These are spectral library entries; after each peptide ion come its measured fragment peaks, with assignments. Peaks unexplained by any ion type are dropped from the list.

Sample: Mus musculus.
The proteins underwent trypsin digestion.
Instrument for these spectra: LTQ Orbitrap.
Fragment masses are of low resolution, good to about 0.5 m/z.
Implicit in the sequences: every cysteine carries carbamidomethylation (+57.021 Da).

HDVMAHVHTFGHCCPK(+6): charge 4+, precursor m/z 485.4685
253.10: 24% [b2];
346.34: 100% [b6++];
395.79: 20% [b7++];
507.05: 39% [y8++];
554.25: 72% [b5];
563.26: 99% [y14+++];
570.38: 67% [y4];
575.43: 89% [y9++];
601.59: 76% [y15+++];
625.08: 65% [y10++];
691.31: 38% [b6];
693.48: 22% [y11++];
728.99: 22% [y12++];
764.46: 24% [y6];
794.62: 28% [y13++]
Est. probability: 0.99

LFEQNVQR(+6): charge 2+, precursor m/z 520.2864
181.21: 8% [y1];
233.24: 17% [a2];
261.16: 18% [b2];
292.20: 2% [y2-NH3];
309.25: 23% [y2];
390.16: 14% [b3];
408.24: 9% [y3];
463.80: 14% [y7++];
505.28: 3% [y4-NH3];
511.49: 26% [parent-H2O++];
650.34: 28% [y5];
651.35: 2% [y5 isotope];
713.30: 2% [b6-H2O];
761.34: 5% [y6-H2O];
779.39: 100% [y6];
780.39: 8% [y6 isotope];
842.37: 6% [b7-NH3];
859.30: 7% [b7];
926.54: 3% [y7]
Est. probability: 0.99

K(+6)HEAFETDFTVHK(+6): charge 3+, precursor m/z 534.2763
489.83: 30% [y12+++];
637.39: 4% [y5];
724.76: 10% [b12++ or y12-H2O++];
734.03: 100% [y12++];
748.31: 3% [b6];
752.51: 3% [y6];
853.45: 5% [y7]
Est. probability: 0.99

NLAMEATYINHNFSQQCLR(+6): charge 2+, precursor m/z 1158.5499
582.40: 11% [y4];
710.35: 8% [y5];
793.57: 8% [y12++];
797.44: 31% [y6];
798.45: 6% [y6 isotope];
844.16: 10% [y13++];
876.39: 11% [b8-H2O];
879.75: 20% [y14++];
944.33: 35% [y7 or y15++];
1009.55: 12% [y16++];
1041.43: 5% [y8-NH3];
1045.46: 20% [y17++];
1058.45: 67% [y8];
1059.58: 21% [y8 isotope];
1195.60: 52% [y9];
1196.71: 15% [y9 isotope];
1258.56: 17% [b11];
1259.71: 7% [b11 isotope];
1292.59: 19% [y10-NH3];
1293.72: 9% [y10-NH3 isotope];
1309.63: 100% [y10];
1310.78: 40% [y10 isotope];
1372.53: 10% [b12];
1373.71: 9% [b12 isotope];
1405.76: 19% [y11-NH3];
1422.77: 56% [y11];
1423.71: 30% [y11 isotope];
1502.57: 5% [b13-NH3];
1519.82: 11% [b13];
1585.86: 27% [y12];
1586.86: 15% [y12 isotope];
1669.94: 7% [y13-NH3];
1671.04: 6% [y13-NH3 isotope];
1686.78: 22% [y13];
1687.82: 23% [y13 isotope];
1734.76: 6% [b15];
1757.96: 10% [y14];
1758.97: 8% [y14 isotope]
Est. probability: 0.99

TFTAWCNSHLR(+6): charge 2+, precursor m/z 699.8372
221.25: 6% [a2];
249.18: 5% [b2];
294.38: 6% [y2];
332.34: 9% [b3-H2O];
350.14: 4% [b3];
403.15: 11% [b4-H2O];
431.25: 11% [y3];
489.91: 17% [y7++];
518.51: 12% [y4];
525.33: 13% [y8++];
566.76: 20% [y9-H2O++];
575.84: 72% [y9++];
632.49: 22% [y5];
691.18: 100% [parent-H2O++];
792.41: 55% [y6];
793.53: 5% [y6 isotope];
978.47: 74% [y7];
979.60: 8% [y7 isotope];
1049.54: 29% [y8];
1105.50: 11% [b9];
1150.71: 25% [y9];
1218.54: 14% [b10]
Est. probability: 0.99